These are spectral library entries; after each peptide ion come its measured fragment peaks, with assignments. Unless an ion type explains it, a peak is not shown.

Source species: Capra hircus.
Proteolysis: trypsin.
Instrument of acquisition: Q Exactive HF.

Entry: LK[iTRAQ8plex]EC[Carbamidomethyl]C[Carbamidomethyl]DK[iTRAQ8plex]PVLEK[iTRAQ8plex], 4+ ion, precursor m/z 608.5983
102.0550:428 [immonium E]; 133.0430:790 [immonium C(cam)]; 305.2088:999 [whole tag]; 433.3074:134 [y1-H2O]
436.0960:146 [internal C[Carbamidomethyl]C[Carbamidomethyl]D]; 445.2851:115 [y5(2+)]; 451.3149:921 [y1]; 529.3648:363 [b2-NH3]
546.3876:315 [b2]; 562.3473:382 [y2-H2O]; 580.3593:562 [y2]; 661.4318:145 [y6(2+)]
675.4293:337 [b3]; 693.4419:736 [y3]; 708.3571:172 [internal C[Carbamidomethyl]DK[iTRAQ8plex]]; 771.9099:162 [b7(2+)]
792.5106:191 [y4]; 889.5617:530 [y5]; 1110.5129:153 [b6]
Est. probability: 0.99

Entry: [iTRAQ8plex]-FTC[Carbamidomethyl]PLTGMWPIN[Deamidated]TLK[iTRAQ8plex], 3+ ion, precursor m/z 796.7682
104.0528:147 [immonium M]; 133.0432:34 [immonium C(cam)]; 159.0917:999 [immonium W]; 183.1495:520 [internal PL-CO]
211.1438:104 [internal PL]; 305.2104:70 [whole tag]; 326.1701:37 [internal PIN[Deamidated]]; 369.2120:25 [internal PLTG]
424.2824:45 [a1]; 451.3168:231 [y1]; 452.2748:255 [b1]; 495.8105:36 [y6(2+)]
535.3140:97 [b2-H2O]; 553.3251:126 [b2]; 564.3997:131 [y2]; 665.4478:204 [y3]
685.3525:82 [a3]; 695.3429:58 [b3-H2O]; 713.3563:392 [b3]; 762.4538:27 [y4-H2O]
763.4448:29 [y4-NH3]; 780.4736:304 [y4]; 893.5569:72 [y5]; 895.4989:62 [a5]
923.4968:77 [b5]; 990.6146:150 [y6]; 1006.5266:35 [b6-H2O]; 1024.5432:51 [b6]
1063.5590:39 [b7-H2O]; 1081.5591:211 [b7]; 1212.6069:117 [b8]
Est. probability: 0.99